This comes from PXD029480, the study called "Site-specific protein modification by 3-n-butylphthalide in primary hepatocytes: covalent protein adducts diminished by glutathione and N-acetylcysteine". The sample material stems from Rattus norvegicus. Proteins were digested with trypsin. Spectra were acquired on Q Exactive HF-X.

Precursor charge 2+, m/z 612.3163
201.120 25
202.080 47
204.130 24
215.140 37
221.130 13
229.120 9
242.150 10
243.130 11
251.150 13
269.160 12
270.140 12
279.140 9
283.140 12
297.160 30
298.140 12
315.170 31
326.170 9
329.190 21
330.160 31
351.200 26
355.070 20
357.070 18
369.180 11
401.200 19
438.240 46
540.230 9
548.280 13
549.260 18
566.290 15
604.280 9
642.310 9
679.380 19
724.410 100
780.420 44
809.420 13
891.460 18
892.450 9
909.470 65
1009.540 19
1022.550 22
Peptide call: NSIETLQSFGK, 99%
Modified residues: none
Molecular formula: C53H86N14O19
Bond coverage: 7 of 10
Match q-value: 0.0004
Source protein: Presequence protease, mitochondrial (Pitrm1, A0A0G2K6D5)
Position in protein: 925-935
Protein's organism: Rattus norvegicus
Order taken from the database: N1-S2, F9-K11
Interpreted peaks: b2 202.080; internal TL 215.140; internal LQ 242.150; b3-H2O 297.160; b3-NH3 298.140; b3 315.170; y3 351.200; y4 438.240; y5-H2O 548.280; y5-NH3 549.260; y5 566.290; y6 679.380; y7 780.420; y8-H2O 891.460; y8-NH3 892.450; y8 909.470; y9 1022.550